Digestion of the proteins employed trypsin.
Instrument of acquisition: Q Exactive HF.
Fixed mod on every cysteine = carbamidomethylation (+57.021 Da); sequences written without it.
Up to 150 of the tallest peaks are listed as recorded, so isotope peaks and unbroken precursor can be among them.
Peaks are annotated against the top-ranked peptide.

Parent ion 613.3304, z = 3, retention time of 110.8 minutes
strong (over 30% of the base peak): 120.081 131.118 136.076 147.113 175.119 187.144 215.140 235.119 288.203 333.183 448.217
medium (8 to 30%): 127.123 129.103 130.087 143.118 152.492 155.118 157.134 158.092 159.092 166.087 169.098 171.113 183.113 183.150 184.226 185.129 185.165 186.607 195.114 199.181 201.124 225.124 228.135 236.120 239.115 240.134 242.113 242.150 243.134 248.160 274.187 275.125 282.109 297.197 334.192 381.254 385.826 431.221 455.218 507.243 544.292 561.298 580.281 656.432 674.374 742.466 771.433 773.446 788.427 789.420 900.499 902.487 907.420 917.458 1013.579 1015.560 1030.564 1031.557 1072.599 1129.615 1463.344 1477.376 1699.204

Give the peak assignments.
y1 175.119
y3 333.183
y4 448.217
y5 561.298
y6 674.374
y7 788.427
y8 917.458
y9 1030.564
y10 1129.615
b2 242.150
y1-NH3 158.092
b2-NH3 225.124

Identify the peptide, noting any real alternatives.
1. LQQTTHVLENLLDSAR	almost certain

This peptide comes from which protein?
Chemotaxis protein CheA (cheA, B4EYQ3, Proteus mirabilis), residues 60 to 75.

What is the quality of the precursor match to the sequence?
The m/z calculates to 613.3304, so the error is 0.0 ppm.